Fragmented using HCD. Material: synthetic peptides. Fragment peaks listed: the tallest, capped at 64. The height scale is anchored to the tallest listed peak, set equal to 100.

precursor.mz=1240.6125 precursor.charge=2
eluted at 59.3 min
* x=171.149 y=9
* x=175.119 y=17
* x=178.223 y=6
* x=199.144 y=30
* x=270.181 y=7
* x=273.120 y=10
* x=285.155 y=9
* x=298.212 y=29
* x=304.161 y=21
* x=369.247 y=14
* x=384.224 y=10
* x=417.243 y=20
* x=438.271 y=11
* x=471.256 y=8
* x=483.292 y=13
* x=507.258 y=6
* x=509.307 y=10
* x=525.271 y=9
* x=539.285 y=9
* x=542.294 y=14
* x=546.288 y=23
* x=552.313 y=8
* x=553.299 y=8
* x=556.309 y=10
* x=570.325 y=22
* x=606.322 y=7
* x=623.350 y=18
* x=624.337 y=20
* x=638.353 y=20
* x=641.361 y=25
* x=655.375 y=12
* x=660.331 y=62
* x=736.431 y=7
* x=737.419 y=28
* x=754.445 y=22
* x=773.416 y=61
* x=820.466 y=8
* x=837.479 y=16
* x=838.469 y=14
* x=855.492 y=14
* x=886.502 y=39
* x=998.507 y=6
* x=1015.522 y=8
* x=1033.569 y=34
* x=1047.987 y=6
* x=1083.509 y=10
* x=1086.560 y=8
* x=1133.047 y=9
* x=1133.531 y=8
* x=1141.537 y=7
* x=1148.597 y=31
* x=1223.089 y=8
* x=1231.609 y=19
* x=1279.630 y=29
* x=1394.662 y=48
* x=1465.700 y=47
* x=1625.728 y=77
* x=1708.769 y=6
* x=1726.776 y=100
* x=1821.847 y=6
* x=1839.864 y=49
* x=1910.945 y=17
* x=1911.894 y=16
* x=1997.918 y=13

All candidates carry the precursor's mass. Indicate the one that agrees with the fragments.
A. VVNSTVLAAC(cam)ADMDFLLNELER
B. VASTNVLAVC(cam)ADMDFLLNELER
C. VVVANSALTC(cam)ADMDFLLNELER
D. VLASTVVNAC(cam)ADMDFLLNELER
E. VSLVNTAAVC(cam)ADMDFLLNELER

Candidate C. b and y ions matched to peaks: 18 for A, 16 for B, 27 for C, 16 for D and 16 for E.

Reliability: 0.99
Peak annotations:
| m/z | ion |
|---|---|
| 1726.776 | y(14) |
| 1625.728 | y(13) |
| 660.331 | y(5) |
| 773.416 | y(6) |
| 1839.864 | y(15) |
| 1394.662 | y(11) |
| 1465.700 | y(12) |
| 886.502 | y(7) |
| 1033.569 | y(8) |
| 1148.597 | y(9) |
| 199.144 | b(2) |
| 1279.630 | y(10) |
| 298.212 | b(3) |
| 737.419 | b(8)-NH3 |
| 641.361 | b(7) |
| 546.288 | y(4) |
| 754.445 | b(8) |
| 570.325 | b(6) |
| 304.161 | y(2) |
| 624.337 | b(7)-NH3 |
| 417.243 | y(3) |
| 1231.609 | precursor-H2O++ |
| 623.350 | b(7)-H2O |
| 175.119 | y(1) |
| 837.479 | b(9)-H2O |
| 855.492 | b(9) |
| 838.469 | b(9)-NH3 |
| 369.247 | b(4) |
| 1997.918 | y(17) |
| 483.292 | b(5) |
| 384.224 | internal VVAN |
| 273.120 | internal ANS |
| 171.149 | a(2) |
| 285.155 | internal VAN |
| 552.313 | b(6)-H2O |
| 1086.560 | b(11) |
| 553.299 | b(6)-NH3 |
| 1015.522 | b(10) |
| 270.181 | internal VVA |
| 1141.537 | y(20)++ |
| 736.431 | b(8)-H2O |
| 1821.847 | y(15)-H2O |
| 1708.769 | y(14)-H2O |